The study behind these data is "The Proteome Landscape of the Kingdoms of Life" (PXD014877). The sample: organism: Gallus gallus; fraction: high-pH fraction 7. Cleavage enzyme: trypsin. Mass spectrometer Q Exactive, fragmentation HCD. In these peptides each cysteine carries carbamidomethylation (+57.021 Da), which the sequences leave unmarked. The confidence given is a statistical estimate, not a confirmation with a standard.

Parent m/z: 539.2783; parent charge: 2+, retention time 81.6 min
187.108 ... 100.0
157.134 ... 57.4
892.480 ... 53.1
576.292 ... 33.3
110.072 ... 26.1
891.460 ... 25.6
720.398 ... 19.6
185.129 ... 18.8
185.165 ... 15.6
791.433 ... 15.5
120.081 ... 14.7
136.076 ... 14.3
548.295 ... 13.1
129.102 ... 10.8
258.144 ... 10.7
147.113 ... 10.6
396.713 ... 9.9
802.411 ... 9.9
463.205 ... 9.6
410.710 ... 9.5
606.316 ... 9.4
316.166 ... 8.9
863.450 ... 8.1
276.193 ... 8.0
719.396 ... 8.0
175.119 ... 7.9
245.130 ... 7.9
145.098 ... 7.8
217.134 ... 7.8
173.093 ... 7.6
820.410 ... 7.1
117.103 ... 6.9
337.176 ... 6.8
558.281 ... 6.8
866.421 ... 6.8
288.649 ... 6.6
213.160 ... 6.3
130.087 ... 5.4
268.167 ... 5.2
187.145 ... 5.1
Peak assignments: 187.108 (y2), 576.292 (b5), 110.072 (imm H), 891.460 (b8), 120.081 (imm F), 548.295 (a5), 258.144 (y3), 802.411 (b7-H2O), 463.205 (b4), 410.710 (b7²⁺), 316.166 (internal PFA), 863.450 (a8), 245.130 (internal PF), 217.134 (internal PF-CO), 820.410 (b7), 337.176 (b6²⁺), 558.281 (b5-H2O), 288.649 (b5²⁺)
Leading candidate: HTSHLPFAPA
Confidence: confident, 99%
Alternatives: none
Modifications: none
Calculated monoisotopic mass: 1076.5403 Da
Cleavages seen: 5 of 9
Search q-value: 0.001
Species: Gallus gallus
Precursor neutral mass: 1076.542 Da
Cleavage: one end was not made by the enzyme
Stretches of unproven order: H1-H4, P9-A10